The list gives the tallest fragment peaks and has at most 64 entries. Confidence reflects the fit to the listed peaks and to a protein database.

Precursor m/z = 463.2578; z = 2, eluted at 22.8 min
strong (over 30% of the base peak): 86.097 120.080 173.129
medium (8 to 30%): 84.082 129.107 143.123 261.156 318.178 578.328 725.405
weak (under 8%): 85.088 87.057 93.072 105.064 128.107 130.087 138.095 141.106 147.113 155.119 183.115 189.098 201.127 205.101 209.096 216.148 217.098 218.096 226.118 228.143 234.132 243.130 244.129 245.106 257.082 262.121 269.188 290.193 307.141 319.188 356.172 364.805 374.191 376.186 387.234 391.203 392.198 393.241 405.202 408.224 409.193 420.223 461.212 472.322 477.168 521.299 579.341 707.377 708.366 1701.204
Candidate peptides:
1. SIFGIFNK [99%]
PTMs: none; Molecular formula: C45H68N10O11; Theoretical neutral mass: 924.5069 Da; Mass error: -6.3 ppm; Bond coverage: 6 of 7; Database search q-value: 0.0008; From protein: Mitochondrial-processing peptidase subunit beta (LOC100579052, A0A7M7GJS1); Order taken from the database: S1-I2
Identified fragments: a2 (173.129), Imm-F (120.080), Imm-L/I (86.097), y2 (261.156), y6 (725.405), internal-IFG (318.178), y5 (578.328), Imm-K-NH3 (84.082), b2 (201.127), y3 (408.224), y1-NH3 (130.087), y1 (147.113), internal-FN (262.121), internal-FG (205.101), Imm-N (87.057), y6-NH3 (708.366), y5 isotope (579.341), y3-NH3 (391.203), y2-NH3 (244.129), y4 (521.299), b2-H2O (183.115), b4 (405.202), Imm-K-NH3 isotope (85.088)

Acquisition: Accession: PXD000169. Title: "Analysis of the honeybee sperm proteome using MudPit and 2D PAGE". Species: Apis mellifera. The sample: material: sperm; time: adult male, 2-3 weeks after emergence; method: MudPIT, strong cation exchange then C18, Agilent QTOF. The enzyme used for digestion was trypsin.